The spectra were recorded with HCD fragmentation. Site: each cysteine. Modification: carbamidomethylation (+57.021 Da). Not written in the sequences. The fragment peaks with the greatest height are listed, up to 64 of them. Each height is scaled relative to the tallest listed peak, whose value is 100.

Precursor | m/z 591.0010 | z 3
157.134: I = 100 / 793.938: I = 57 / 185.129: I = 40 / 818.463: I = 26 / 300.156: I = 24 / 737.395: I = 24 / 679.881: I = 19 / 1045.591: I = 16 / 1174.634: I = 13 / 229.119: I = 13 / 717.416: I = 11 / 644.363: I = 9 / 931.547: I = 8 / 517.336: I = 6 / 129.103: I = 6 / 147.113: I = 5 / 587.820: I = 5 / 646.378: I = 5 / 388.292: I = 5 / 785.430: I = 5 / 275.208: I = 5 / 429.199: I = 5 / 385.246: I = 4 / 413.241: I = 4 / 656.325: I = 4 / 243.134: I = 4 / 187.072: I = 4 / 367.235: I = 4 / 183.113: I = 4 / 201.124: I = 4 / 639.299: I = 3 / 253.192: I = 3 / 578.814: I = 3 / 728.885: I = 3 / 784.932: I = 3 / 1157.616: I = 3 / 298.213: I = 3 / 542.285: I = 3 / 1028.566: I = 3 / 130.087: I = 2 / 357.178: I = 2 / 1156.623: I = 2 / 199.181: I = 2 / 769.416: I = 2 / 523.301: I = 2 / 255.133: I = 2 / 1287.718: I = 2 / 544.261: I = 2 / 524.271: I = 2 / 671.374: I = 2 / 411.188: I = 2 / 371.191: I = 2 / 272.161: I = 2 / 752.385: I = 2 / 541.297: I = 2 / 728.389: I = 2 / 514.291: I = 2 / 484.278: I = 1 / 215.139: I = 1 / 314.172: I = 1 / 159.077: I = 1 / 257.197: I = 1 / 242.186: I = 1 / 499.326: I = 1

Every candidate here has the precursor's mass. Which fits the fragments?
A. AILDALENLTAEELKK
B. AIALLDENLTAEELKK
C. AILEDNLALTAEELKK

AILDALENLTAEELKK, candidate A.

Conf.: 0.99
Labelled peaks:
  147.113 y1+
  275.208 y2+
  388.292 y3+
  517.336 y4+
  646.378 y5+
  717.416 y6+
  818.463 y7+
  931.547 y8+
  1045.591 y9+
  523.301 y9++
  1174.634 y10+
  587.820 y10++
  1287.718 y11+
  644.363 y11++
  679.881 y12++
  737.395 y13++
  793.938 y14++
  185.129 b2+
  298.213 b3+
  413.241 b4+
  484.278 b5+
  129.103 y1-H2O+
  130.087 y1-NH3+
  257.197 y2-H2O+
  499.326 y4-H2O+
  1028.566 y9-NH3+
  514.291 y9-H2O++
  1156.623 y10-H2O+
  1157.616 y10-NH3+
  578.814 y10-H2O++
  671.374 y12-NH3++
  728.389 y13-H2O++
  728.885 y13-NH3++
  784.932 y14-H2O++
  785.430 y14-NH3++
  157.134 a2+
  385.246 a4+
  159.077 internal DA-CO
  187.072 internal DA
  201.124 internal LD-CO
  215.139 internal LT
  229.119 internal LD
  242.186 internal LK
  243.134 internal LE
  300.156 internal LDA
  314.172 internal ALE
  357.178 internal LEN
  429.199 internal DALE